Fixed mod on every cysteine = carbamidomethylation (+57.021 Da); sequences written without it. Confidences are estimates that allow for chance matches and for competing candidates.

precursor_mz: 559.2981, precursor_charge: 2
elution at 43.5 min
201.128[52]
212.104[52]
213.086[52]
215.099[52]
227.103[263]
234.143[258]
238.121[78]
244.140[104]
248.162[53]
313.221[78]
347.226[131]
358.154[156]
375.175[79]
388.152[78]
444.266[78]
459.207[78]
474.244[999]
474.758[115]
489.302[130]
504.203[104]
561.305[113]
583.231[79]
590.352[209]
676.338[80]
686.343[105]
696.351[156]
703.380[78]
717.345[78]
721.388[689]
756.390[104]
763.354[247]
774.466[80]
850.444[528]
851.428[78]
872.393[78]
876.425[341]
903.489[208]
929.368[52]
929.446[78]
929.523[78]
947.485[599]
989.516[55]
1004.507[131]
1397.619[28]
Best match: AVPEMTAALSK [firm, 99%]
Modified residues: none | Formula: C48H84N12O16S | Calculated mass: 1116.5849 Da | Precursor mass error: -2.9 ppm | Share of listed intensity explained: 46% | Backbone bonds with an ion: 6 of 10 | Residues whose order the peaks leave open: A1-V2, P3-E4, S10-K11
Fragment ions: y9 2+ (474.24), y7 (721.39), y9 (947.49), PE internal (227.10), y2 (234.14), y6 (590.35), y3 (347.23), y5 (489.30), y7-H2O (703.38)

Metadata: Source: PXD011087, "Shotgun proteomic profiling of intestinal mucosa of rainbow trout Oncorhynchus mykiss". The sample was taken from Oncorhynchus mykiss. Conditions of this sample: material: posterior intestinal mucosa; treatment: Yersinia ruckeri biotype 1 (CSF007-82) bath exposure; time: 3 days post exposure; extract: FASP tryptic digest. Digestion enzyme: trypsin. Measurements were performed with TripleTOF 5600 as the instrument.